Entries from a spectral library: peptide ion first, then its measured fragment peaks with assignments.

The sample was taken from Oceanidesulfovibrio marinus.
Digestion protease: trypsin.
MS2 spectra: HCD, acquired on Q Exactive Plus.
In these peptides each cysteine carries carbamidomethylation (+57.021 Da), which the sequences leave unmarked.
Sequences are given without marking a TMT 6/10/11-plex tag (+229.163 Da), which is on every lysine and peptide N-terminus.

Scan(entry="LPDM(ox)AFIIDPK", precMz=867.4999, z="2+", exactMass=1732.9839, mz=[110.072,120.081,136.076,159.091,173.149,175.119,176.159,213.087,226.118,227.102,230.170,248.181,300.155,315.259,343.254,376.275,433.296,472.326,473.328,504.334,527.338,555.334,562.354,578.226,587.370,588.352,625.831,701.438,709.409,814.522,835.501,839.467,855.427,858.482,919.417,969.561,1033.558,1197.672,1261.670,1327.748], intensity=[2,4,2,4,2,2,3,2,2,1,24,4,1,9,24,12,2,2,100,1,2,10,1,1,2,4,3,2,1,2,25,1,1,2,1,2,2,15,10,3], annotation=["","immonium F","","","","","","int. PD","","","tag ion","","","a1","b1","y1","","","y2","","a3","b3","","int. PDM(ox)AF","","y3","","y4","b5-CH4SO","y5","prec-CH4SO++","","","","","b7-CH4SO","b7","b9-CH4SO","b9","y10-CH4SO"])
Estimated confidence: 99%